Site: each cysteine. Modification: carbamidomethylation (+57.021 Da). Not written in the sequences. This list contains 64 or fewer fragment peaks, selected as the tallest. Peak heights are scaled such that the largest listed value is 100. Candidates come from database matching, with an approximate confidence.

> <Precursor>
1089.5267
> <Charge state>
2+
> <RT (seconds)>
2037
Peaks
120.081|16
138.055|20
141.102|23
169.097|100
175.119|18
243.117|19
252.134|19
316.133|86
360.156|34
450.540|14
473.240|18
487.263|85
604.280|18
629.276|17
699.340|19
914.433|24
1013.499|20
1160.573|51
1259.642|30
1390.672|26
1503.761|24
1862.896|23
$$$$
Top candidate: PAM[Oxidation]PFDLMVFVTNPDGSPAR
Match confidence: probable, 90%
Other candidates: P[Oxidation]AMPFDLMVFVTNPDGSPAR (unlikely, 5%)
Positional isomers that this scan does not fully resolve.
Chemical formula: C97H148N24O29S2; Theoretical neutral mass: 2177.0285 Da; Intensity explained: 90%; Taxon: Equus caballus; Observed mass: 2177.039 Da; Order not shown by the fragments: P1-A2, P4-D6, T12-N13, P14-D15, G16-A19
Peak assignments for the leading candidate:
immonium F 120.081
a2 141.102
b2 169.097
y1 175.119
b3-CH4SO 252.134
b3 316.133
int PFD 360.156
int PFDL 473.240
y5 487.263
int PFDLM 604.280
y7 699.340
y9 914.433
y10 1013.499
y11 1160.573
y12 1259.642
y13 1390.672
y14 1503.761
y17 1862.896

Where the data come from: The analysed material came from Equus caballus. Recorded for this sample: material: synovial fluid; extract: ProteoMiner depleted. Proteolytic enzyme: trypsin. Run on Q Exactive.